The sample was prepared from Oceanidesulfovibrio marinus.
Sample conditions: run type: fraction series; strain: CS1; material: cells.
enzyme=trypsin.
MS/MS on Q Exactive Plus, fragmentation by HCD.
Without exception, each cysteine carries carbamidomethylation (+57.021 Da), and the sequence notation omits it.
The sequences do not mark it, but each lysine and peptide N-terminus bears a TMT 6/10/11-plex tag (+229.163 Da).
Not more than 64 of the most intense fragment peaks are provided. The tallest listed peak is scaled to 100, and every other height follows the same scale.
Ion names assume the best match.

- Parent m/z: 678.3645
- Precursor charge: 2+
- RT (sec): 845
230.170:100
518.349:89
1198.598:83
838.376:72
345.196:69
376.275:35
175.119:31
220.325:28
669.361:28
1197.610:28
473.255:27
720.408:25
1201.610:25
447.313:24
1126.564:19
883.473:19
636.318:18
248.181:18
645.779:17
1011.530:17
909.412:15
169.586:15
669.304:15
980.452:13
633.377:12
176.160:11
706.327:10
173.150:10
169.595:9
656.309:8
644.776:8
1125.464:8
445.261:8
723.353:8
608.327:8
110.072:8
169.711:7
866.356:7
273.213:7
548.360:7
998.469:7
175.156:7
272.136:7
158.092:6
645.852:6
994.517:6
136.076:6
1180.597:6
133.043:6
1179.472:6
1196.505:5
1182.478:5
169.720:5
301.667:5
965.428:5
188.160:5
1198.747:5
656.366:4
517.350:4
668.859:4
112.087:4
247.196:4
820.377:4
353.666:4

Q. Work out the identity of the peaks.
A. y1+ +K = 376.275; y2+ +A = 447.313; y3+ +A = 518.349; y4+ +D = 633.377; y5+ +S = 720.408; y6+ +Y = 883.473; y7+ +Q = 1011.530; b1+ +D = 345.196; b2+ +Q = 473.255; b3+ +Y = 636.318; b4+ +S = 723.353; b5+ +D = 838.376; b6+ +A = 909.412; b7+ +A = 980.452; b4-NH3+ = 706.327; a2+ = 445.261; a3+ = 608.327; precursor-H2O++ = 669.361; imm(Y) = 136.076; intact tag = 230.170

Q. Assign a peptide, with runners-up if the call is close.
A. DQYSDAAK
Estimated confidence: 99%

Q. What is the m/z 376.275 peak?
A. m/z 376.275 is assigned as y1+, that is, the last residue (K), charge 1+.

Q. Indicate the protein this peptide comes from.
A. Carbohydrate ABC transporter substrate-binding protein (DQK91_16830, A0A6P1ZCR0), residues 29 to 36; the same sequence is also encoded elsewhere (other genes: 1).

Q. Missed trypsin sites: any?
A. No site was missed.

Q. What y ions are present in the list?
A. y1, y2, y3, y4, y5, y6 and y7.